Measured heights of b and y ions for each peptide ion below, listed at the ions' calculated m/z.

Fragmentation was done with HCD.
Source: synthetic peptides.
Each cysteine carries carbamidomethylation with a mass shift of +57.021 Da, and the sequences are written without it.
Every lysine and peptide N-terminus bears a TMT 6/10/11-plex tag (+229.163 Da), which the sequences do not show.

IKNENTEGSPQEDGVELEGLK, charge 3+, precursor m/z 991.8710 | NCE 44
343.254 / 41.99 b1
350.760 / 8.00 b2²⁺
376.276 / 100.00 y1
407.781 / 9.00 b3²⁺
472.302 / 40.99 b4²⁺
489.360 / 22.00 y2
529.324 / 52.98 b5²⁺
546.381 / 75.98 y3
579.848 / 18.01 b6²⁺
644.369 / 22.00 b7²⁺
672.880 / 37.99 b8²⁺
675.424 / 38.99 y4
700.512 / 18.99 b2
716.396 / 13.00 b9²⁺
788.508 / 26.00 y5
814.555 / 23.00 b3
917.551 / 17.00 y6
943.598 / 17.00 b4
1057.641 / 22.00 b5
1073.640 / 12.00 y8
1158.688 / 5.00 b6
1287.731 / 9.00 b7
1344.752 / 10.00 b8
1431.784 / 6.00 b9

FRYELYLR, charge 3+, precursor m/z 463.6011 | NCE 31
175.119 / 100.00 y1
226.137 / 2.00 y3²⁺
267.173 / 28.00 b2²⁺
288.203 / 22.00 y2
348.705 / 4.00 b3²⁺
377.239 / 16.00 b1
413.226 / 79.00 b4²⁺
451.266 / 47.00 y3
469.768 / 37.99 b5²⁺

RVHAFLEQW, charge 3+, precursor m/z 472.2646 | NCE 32
205.097 / 28.00 y1
311.703 / 6.00 b3²⁺
347.222 / 18.01 b4²⁺
386.271 / 3.00 b1
420.756 / 83.01 b5²⁺
477.298 / 60.99 b6²⁺
541.819 / 100.00 b7²⁺
605.848 / 40.99 b8²⁺
622.399 / 3.00 b3
693.436 / 4.00 b4
840.504 / 9.00 b5
953.588 / 3.00 b6
1082.631 / 11.00 b7

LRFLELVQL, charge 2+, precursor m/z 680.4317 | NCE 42
132.102 / 9.00 y1
260.160 / 5.00 y2
343.254 / 3.00 b1
380.258 / 6.00 b4²⁺
444.779 / 100.00 b5²⁺
499.355 / 5.00 b2
501.321 / 34.01 b6²⁺
550.855 / 12.00 b7²⁺
614.884 / 5.00 b8²⁺
646.424 / 2.00 b3
759.508 / 3.00 b4
888.550 / 33.01 b5
1001.635 / 15.00 b6
1100.703 / 4.00 b7

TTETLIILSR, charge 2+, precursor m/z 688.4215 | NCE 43
175.119 / 66.02 y1
262.151 / 14.00 y2
331.218 / 22.00 b1
375.235 / 10.00 y3
432.266 / 8.00 b2
488.319 / 12.00 y4
561.308 / 27.00 b3
601.403 / 7.00 y5
662.356 / 64.01 b4
714.487 / 7.00 y6
775.440 / 100.00 b5
815.535 / 18.01 y7
888.524 / 60.99 b6
944.578 / 7.00 y8
1001.608 / 15.00 b7
1045.625 / 18.01 y9

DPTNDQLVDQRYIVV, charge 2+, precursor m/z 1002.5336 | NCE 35
217.155 / 3.00 y2
345.197 / 100.00 b1
543.298 / 5.00 b3
649.403 / 3.00 y5
657.341 / 6.00 b4
756.386 / 9.00 b11²⁺
772.367 / 37.99 b5
777.462 / 93.99 y6
837.918 / 6.00 b12²⁺
892.489 / 7.00 y7
894.460 / 13.00 b13²⁺
900.426 / 15.00 b6
943.994 / 8.00 b14²⁺
991.557 / 3.00 y8
1013.510 / 13.00 b7
1104.641 / 3.00 y9
1112.578 / 14.00 b8
1227.605 / 32.01 b9
1232.700 / 16.00 y10
1347.727 / 5.00 y11
1461.770 / 4.00 y12
1659.870 / 24.00 y14